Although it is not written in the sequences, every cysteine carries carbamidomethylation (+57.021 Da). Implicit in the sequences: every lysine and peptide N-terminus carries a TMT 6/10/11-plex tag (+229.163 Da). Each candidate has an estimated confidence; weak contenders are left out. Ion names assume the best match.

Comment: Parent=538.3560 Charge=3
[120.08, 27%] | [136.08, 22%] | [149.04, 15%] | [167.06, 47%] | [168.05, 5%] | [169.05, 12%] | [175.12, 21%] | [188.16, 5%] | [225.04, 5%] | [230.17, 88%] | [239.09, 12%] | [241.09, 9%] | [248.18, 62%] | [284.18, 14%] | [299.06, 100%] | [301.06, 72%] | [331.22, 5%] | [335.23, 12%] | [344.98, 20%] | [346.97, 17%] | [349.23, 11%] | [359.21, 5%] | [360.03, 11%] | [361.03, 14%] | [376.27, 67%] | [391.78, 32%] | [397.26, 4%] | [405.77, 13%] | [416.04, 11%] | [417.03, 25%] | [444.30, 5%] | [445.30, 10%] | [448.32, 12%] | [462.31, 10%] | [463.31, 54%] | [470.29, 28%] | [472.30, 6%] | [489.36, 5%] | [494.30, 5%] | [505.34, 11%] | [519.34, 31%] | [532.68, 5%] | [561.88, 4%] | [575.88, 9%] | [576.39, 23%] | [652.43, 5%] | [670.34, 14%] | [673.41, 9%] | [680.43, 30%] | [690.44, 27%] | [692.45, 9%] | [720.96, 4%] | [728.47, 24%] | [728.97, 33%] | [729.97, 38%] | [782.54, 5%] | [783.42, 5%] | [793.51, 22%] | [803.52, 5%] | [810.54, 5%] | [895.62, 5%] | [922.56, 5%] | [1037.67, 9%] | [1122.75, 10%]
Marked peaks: 376.27 -> y(1) +K | 463.31 -> y(2) +S | 576.39 -> y(3) +L | 690.44 -> y(4) +N | 803.52 -> y(5) +I | 331.22 -> b(1) +T | 349.23 -> b(4)^2+ +RPL | 810.54 -> b(5) +L | 405.77 -> b(5)^2+ | 462.31 -> b(6)^2+ +I | 1037.67 -> b(7) +N | 519.34 -> b(7)^2+ | 575.88 -> b(8)^2+ +L | 445.30 -> y(2)-H2O | 673.41 -> y(4)-NH3 | 470.29 -> b(2)-NH3 | 284.18 -> b(3)-NH3^2+ | 680.43 -> b(4)-NH3 | 793.51 -> b(5)-NH3 | 397.26 -> b(5)-NH3^2+ | 782.54 -> a(5) | 532.68 -> parent-NH3^3+ | 230.17 -> intact tag
ID: TRPLLINLSK
Est. probability: 99%
Formula: C68[13C]8H135N17[15N]2O18
Matched intensity: 39%
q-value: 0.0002
Protein's organism: Homo sapiens
Observed mass: 1612.046 Da

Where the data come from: The sample originates from Homo sapiens. Protease for the digest: trypsin. Spectra from Q Exactive, fragmentation method HCD.